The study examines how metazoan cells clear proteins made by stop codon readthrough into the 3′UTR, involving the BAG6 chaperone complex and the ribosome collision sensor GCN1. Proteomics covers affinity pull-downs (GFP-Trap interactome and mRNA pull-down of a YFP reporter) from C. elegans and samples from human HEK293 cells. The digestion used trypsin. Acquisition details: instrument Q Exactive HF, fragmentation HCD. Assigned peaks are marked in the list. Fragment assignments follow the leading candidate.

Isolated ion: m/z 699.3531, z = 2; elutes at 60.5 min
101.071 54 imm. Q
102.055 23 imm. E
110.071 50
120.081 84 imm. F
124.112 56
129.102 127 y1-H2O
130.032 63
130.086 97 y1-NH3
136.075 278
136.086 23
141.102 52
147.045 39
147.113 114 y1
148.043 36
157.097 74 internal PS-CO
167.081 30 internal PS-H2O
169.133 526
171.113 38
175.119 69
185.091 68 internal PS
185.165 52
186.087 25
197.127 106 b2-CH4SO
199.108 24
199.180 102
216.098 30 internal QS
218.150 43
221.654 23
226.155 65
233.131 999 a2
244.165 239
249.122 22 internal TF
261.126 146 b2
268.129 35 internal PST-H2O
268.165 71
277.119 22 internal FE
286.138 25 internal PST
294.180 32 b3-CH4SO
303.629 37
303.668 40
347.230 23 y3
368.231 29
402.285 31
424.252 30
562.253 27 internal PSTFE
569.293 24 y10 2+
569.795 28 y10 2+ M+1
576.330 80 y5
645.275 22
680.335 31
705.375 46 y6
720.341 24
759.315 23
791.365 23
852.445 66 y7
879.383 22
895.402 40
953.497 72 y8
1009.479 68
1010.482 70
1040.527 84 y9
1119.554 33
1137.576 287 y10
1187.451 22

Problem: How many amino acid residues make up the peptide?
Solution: Its length is 12 residues.

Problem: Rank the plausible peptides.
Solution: M(+15.99)LPSTFETQSLK
Probability: 99%

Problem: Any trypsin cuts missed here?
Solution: Missed cleavages: none.